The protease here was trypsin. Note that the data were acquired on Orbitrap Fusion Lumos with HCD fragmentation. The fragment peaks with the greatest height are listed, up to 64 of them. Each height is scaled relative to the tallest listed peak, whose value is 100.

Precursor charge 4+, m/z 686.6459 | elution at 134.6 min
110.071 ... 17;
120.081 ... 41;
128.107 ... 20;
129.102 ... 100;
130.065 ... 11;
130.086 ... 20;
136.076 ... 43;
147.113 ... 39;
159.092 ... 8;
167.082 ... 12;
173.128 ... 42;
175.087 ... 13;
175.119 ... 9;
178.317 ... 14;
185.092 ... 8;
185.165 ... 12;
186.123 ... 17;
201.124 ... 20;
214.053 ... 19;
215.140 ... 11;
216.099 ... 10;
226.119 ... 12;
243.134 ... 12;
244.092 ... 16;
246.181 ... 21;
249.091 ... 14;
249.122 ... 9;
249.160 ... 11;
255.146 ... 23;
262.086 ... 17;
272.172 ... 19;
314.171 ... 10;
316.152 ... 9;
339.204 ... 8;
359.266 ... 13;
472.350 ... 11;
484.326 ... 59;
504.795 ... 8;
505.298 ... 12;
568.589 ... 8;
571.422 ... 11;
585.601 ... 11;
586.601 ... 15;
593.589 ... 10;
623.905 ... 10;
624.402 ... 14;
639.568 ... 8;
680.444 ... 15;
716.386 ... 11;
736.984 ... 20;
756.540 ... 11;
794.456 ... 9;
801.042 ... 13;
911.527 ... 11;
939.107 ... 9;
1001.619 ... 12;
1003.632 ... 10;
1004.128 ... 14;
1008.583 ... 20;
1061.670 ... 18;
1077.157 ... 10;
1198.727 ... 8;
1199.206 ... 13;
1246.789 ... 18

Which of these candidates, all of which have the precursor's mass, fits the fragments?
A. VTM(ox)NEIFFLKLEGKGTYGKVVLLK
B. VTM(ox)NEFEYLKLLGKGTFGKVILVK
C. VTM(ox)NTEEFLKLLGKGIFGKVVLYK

Answer B: VTM(ox)NEFEYLKLLGKGTFGKVILVK. b and y ion matches: 6 for A, 16 for B and 2 for C.

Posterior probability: 99%
Peak assignments:
F immonium 120.081
y1-H2O+ 129.102
y1-NH3+ 130.086
Y immonium 136.076
y1+ 147.113
a2+ 173.128
b2+ 201.124
y2+ 246.181
y3+ 359.266
y4+ 472.350
y5+ 571.422
y12++ 623.905
y12++ iso1 624.402
y13++ 680.444
y14++ 736.984
y7+ 756.540
y15++ 801.042
y17++ 939.107
y18++ 1003.632
y18++ iso1 1004.128
y10+ 1061.670
y19++ 1077.157
y12+ 1246.789